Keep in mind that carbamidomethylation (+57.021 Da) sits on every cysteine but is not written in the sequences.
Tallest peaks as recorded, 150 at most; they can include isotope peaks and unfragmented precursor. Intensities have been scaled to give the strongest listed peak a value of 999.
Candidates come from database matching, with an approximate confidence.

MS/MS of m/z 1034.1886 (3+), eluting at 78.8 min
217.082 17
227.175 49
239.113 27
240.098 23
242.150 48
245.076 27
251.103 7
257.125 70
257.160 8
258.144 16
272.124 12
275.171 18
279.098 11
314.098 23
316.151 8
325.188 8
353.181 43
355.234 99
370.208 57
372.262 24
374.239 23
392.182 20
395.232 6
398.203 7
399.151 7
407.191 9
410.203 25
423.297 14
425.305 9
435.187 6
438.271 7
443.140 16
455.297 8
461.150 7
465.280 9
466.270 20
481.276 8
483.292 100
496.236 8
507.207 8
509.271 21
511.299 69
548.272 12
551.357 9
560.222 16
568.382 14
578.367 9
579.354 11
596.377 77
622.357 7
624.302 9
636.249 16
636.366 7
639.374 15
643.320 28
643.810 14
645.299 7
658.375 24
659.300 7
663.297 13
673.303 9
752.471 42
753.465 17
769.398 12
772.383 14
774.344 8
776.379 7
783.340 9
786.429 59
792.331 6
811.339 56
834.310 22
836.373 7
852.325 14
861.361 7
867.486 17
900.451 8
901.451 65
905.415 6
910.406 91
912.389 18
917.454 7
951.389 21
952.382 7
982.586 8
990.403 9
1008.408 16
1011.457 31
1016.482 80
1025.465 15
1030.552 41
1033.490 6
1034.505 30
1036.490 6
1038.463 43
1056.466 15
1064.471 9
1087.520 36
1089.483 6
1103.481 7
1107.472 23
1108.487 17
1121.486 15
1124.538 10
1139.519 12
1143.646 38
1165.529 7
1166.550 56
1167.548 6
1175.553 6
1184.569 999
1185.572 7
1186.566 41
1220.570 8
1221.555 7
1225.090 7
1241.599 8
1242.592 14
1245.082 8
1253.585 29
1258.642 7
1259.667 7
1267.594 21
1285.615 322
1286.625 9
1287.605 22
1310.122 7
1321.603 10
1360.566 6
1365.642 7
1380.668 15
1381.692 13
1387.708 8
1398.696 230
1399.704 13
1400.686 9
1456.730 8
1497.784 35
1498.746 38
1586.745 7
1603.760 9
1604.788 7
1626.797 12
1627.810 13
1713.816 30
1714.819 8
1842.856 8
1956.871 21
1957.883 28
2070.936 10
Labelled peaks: 275.171 y2; 374.239 y3; 511.299 y4; 658.375 y5; 786.429 y6; 901.451 y7; 1016.482 y8; 1087.520 y9; 1184.569 y10; 1285.615 y11; 643.320 y11^2+; 1398.696 y12; 1497.784 y13; 1626.797 y14; 1713.816 y15; 1842.856 y16; 1957.883 y17; 227.175 b2; 355.234 b3; 483.292 b4; 596.377 b5; 752.471 b7; 867.486 b8; 1030.552 b9; 1143.646 b10; 1387.708 b12; 1603.760 b14; 257.160 y2-H2O; 258.144 y2-NH3; 769.398 y6-NH3; 1166.550 y10-H2O; 1267.594 y11-H2O; 1380.668 y12-H2O; 1381.692 y12-NH3; 465.280 b4-H2O; 466.270 b4-NH3; 578.367 b5-H2O; 579.354 b5-NH3; 636.366 b6-NH3; 1456.730 b13-H2O; 1586.745 b14-NH3; 455.297 a4; 568.382 a5; 217.082 int ES; 242.150 int LQ; 245.076 int DE; 251.103 int DY-CO; 257.125 int QQ; 272.124 int GVD; 279.098 int DY; 316.151 int SEV; 370.208 int LQQ; 392.182 int DYI; 399.151 int PADD; 435.187 int GVDY; 461.150 int DESE; 507.207 int DYID; 1167.548 y10-H2O iso1; 1185.572 y10 iso1; 1286.625 y11 iso1; 1399.704 y12 iso1; 1627.810 y14 iso1; 1714.819 y15 iso1
What it could be:
- ILQQLGVDYIDESEVLTPADDQFHVQK - confident, 99%
PTMs: none | Formula: C138H214N34O47 | Calculated mass: 3099.5401 Da | Error: +1.3 ppm | Share of listed intensity explained: 71% | Bond coverage: 23 of 26 | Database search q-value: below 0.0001 | From protein: pyridoxal 5'-phosphate synthase (glutamine hydrolyzing) (SMACR_04671, A0A8S8ZUG5) | Position in protein: 95-121 | Species: Sordaria macrospora | Stretches of unproven order: G6-V7, Q26-K27

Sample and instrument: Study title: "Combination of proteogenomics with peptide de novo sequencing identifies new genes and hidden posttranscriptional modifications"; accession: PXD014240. Organism of origin: Sordaria macrospora. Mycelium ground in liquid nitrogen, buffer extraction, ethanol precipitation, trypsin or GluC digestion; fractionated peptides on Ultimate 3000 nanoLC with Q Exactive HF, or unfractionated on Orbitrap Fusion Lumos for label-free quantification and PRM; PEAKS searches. Sample conditions: strain: R19027 (wild type); genotype: wild type; genome: PRJNA391581; material: mycelium; time: 7 days; medium: BMM liquid medium; method: trypsin digestion, pH 8. Digestion of the proteins employed trypsin.